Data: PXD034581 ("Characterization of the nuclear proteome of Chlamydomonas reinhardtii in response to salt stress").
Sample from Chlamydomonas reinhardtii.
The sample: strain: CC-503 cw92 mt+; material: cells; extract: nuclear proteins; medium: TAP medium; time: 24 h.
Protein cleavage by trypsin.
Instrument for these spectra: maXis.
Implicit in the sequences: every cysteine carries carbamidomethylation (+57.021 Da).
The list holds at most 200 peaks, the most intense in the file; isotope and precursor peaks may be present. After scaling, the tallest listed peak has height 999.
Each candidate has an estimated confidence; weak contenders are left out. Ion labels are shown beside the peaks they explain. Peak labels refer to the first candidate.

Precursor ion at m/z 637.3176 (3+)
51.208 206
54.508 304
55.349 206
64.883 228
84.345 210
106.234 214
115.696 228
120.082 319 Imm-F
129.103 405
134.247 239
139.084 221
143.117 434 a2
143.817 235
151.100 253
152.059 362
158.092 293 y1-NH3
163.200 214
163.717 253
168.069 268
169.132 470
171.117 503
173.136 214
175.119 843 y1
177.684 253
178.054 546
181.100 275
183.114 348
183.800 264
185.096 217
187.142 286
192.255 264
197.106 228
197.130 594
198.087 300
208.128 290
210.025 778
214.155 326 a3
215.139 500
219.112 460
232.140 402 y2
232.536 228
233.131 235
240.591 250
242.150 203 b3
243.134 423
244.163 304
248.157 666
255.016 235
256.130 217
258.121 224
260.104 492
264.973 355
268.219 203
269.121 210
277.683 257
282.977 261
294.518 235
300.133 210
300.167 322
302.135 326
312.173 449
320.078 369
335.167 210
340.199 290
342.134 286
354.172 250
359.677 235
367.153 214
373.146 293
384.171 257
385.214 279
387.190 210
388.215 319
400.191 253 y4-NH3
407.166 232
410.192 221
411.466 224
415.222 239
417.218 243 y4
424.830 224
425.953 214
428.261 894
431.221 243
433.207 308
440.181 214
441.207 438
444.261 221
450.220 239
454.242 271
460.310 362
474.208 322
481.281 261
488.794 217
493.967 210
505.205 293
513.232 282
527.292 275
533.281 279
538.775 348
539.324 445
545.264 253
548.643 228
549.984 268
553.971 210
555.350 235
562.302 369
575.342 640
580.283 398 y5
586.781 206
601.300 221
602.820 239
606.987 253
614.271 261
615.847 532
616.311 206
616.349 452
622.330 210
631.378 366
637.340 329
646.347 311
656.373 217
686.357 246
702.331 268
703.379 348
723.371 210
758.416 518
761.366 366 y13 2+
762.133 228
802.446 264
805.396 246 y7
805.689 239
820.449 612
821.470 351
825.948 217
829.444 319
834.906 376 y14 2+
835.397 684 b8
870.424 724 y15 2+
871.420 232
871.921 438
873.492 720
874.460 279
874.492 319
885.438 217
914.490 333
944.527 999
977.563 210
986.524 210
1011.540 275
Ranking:
* AVAFGQNFRNPQYANGR, very strong, 99%
Modifications: none | Calculated monoisotopic mass: 1908.9343 Da | Precursor error: -1.8 ppm | Share of listed intensity explained: 13% | Protein's organism: Chlamydomonas reinhardtii | Neutral mass: 1908.931 Da | Order not fixed by the main ion series: A1-V2, G5-F8, R9-N10, P11-Q12, A14-N15